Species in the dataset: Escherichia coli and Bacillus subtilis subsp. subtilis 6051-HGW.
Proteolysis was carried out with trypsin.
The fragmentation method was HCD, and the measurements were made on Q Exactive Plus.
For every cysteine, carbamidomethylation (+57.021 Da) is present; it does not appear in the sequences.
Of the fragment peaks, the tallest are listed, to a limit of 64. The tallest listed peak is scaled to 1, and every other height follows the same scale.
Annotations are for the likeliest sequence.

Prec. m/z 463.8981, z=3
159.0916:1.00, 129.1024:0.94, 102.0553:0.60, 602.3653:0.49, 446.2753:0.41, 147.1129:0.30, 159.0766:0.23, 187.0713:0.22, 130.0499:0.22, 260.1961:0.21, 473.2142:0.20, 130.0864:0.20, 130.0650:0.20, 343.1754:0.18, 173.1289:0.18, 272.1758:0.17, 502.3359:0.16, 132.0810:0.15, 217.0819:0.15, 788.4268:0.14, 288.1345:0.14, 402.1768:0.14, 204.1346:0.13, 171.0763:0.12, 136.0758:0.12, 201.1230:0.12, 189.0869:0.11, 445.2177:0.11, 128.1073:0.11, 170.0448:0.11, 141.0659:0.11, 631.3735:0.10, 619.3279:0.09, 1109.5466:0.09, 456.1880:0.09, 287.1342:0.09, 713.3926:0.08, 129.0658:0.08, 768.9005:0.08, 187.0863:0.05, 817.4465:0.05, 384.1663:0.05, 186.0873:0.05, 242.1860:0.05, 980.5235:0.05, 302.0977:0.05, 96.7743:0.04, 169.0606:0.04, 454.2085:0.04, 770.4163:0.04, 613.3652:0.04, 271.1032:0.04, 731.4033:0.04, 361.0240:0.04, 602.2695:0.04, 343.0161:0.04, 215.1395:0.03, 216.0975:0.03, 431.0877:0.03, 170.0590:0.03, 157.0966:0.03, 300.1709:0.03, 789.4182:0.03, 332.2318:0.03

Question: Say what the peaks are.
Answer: y1 147.1129, y2 260.1961, y3 446.2753, y5 602.3653, y6 731.4033, y7 788.4268, b2 288.1345, b3 402.1768, b4 473.2142, y1-H2O 129.1024, y1-NH3 130.0864, y2-H2O 242.1860, y6-H2O 713.3926, y7-H2O 770.4163, b3-H2O 384.1663, b4-NH3 456.1880, a4 445.2177, int(TNA) 287.1342, int(GVW) 343.1754, imm. E 102.0553, imm. W 159.0916

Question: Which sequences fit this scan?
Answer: WTNAEGEGVWIK (very strong)
Likely interfering peptide: VTDADIKEYWEGLKGK (4+), giving b2 201.1230, y2 204.1346, y3 332.2318, y5 502.3359, y6 631.3735, y8 980.5235